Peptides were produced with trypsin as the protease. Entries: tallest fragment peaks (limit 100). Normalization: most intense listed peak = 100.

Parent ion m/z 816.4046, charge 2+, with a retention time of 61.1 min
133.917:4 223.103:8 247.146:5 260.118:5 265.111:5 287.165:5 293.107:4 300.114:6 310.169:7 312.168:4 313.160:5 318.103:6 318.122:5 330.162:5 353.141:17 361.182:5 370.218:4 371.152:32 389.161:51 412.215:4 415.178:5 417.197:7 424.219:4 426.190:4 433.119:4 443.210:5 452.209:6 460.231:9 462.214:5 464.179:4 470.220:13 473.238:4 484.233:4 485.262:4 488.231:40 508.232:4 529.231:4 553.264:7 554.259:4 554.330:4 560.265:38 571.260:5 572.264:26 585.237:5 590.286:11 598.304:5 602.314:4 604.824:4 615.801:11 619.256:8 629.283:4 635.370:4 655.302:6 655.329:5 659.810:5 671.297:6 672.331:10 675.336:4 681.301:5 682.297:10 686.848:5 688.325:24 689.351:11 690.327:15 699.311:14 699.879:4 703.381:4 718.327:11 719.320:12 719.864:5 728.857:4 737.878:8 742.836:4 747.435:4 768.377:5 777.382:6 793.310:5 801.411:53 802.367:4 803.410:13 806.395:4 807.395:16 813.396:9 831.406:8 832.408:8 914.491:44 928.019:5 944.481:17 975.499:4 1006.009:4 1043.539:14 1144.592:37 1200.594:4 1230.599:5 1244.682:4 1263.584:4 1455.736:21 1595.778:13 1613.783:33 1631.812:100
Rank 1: ASTEVTELIQSYYK (99%)
Modifications: none | Elemental formula: C73H114N16O26 | Precursor error: -8.8 ppm | Matched intensity: 57% | Bond coverage: 10 of 13 | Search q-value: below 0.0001
Labelled peaks: 260.118 is b3, 310.169 is y2, 330.162 is int. TEV, 371.152 is b4-18, 389.161 is b4, 417.197 is int. STEV, 470.220 is b5-18, 473.238 is y3, 488.231 is b5, 560.265 is y4, 571.260 is b6-18, 671.297 is y5-17, 686.848 is y11^2, 688.325 is y5, 690.327 is a7, 718.327 is b7, 728.857 is y12-17^2, 801.411 is y6, 803.410 is a8, 807.395 is prec-18^2, 813.396 is b8-18, 831.406 is b8, 832.408 is b8 13C, 914.491 is y7, 944.481 is b9, 1043.539 is y8, 1144.592 is y9, 1455.736 is y12-18, 1631.812 is prec